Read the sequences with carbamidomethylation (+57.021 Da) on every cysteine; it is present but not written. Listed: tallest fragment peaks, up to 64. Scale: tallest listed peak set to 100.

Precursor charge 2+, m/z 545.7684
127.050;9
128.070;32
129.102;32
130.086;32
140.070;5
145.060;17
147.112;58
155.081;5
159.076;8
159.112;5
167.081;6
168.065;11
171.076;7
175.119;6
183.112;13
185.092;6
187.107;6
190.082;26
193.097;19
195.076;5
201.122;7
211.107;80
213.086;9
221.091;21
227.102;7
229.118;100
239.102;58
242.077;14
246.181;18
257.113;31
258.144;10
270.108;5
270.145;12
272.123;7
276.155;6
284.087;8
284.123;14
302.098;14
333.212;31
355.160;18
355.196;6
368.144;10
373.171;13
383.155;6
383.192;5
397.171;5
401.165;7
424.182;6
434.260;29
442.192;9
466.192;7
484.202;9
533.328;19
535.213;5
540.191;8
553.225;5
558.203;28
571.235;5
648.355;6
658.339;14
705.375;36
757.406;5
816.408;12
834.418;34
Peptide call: [+26.0157]-ETEGDVTSVK [fairly confident]
Modifications: an acetaldehyde adduct on the N-terminus; Precursor mass error: +3.0 ppm; Backbone bonds with an ion: 8 of 9; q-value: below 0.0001; Source protein: T-complex protein 1 subunit theta (CCT8, P50990); Protein positions: 226-235; Species: Homo sapiens; Measured neutral mass: 1089.522 Da; Order not fixed by the main ion series: E1-T2
Annotation: 128.070 a1, 129.102 y1-H2O, 130.086 y1-NH3, 147.112 y1, 159.112 internal SV-CO, 183.112 internal VT-H2O, 187.107 internal SV, 201.122 internal VT, 229.118 a2, 239.102 b2-H2O, 246.181 y2, 257.113 b2, 272.123 internal GDV, 284.087 internal EGD-H2O, 302.098 internal EGD, 333.212 y3, 368.144 b3-H2O, 373.171 internal GDVT, 401.165 internal EGDV, 434.260 y4, 533.328 y5, 540.191 b5-H2O, 558.203 b5, 648.355 y6, 705.375 y7, 816.408 y8-H2O, 834.418 y8

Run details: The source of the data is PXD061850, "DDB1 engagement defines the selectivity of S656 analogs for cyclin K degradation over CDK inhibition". Origin (species): Homo sapiens. Experimental condition: strain: OCI-AML5; material: cells. The protease here was trypsin. For these measurements the instrument was Q Exactive HF and fragmentation was done by HCD.